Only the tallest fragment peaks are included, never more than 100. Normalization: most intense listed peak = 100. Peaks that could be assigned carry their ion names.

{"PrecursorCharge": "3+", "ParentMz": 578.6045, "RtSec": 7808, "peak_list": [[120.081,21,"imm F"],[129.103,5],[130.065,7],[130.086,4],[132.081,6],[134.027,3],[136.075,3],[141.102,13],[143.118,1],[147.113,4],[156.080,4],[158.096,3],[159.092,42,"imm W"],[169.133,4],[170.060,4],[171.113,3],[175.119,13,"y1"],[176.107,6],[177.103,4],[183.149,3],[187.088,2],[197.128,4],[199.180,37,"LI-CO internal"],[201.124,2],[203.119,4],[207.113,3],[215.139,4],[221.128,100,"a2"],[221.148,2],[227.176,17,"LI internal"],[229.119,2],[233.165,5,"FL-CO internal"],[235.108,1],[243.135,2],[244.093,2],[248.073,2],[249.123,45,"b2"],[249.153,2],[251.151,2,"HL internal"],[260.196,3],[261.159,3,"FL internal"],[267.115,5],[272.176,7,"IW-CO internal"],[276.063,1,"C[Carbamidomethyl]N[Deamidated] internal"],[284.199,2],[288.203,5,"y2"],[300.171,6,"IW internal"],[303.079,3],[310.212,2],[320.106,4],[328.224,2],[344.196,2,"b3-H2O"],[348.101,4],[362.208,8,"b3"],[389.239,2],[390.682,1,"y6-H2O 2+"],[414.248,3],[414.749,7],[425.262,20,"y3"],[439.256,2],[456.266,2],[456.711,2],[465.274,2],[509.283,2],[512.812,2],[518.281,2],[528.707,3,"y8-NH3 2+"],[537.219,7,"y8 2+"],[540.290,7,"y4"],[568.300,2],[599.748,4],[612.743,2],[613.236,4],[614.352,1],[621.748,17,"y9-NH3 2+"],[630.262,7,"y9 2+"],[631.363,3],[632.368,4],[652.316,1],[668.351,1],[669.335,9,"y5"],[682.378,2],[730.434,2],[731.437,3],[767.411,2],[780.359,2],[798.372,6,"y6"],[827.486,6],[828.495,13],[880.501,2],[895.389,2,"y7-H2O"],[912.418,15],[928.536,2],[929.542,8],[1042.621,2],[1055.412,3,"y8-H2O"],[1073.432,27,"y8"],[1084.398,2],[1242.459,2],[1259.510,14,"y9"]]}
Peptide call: TFLIWC[Carbamidomethyl]N[Deamidated]EEDHLR [good, 95%]
Monoisotopic mass: 1732.7879 Da | Error: +2.2 ppm | Matched intensity: 64% | Bond coverage: 10 of 12 | Protein: Probable arginine kinase F46H5.3 (F46H5.3, Q10454) | Order not shown by the fragments: T1-F2, C6-N7

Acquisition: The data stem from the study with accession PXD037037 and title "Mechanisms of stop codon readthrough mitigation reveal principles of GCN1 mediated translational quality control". Species in the dataset: Caenorhabditis elegans and Homo sapiens. Enzyme used for proteolysis: trypsin. Precursors were fragmented using HCD; instrument: Q Exactive HF.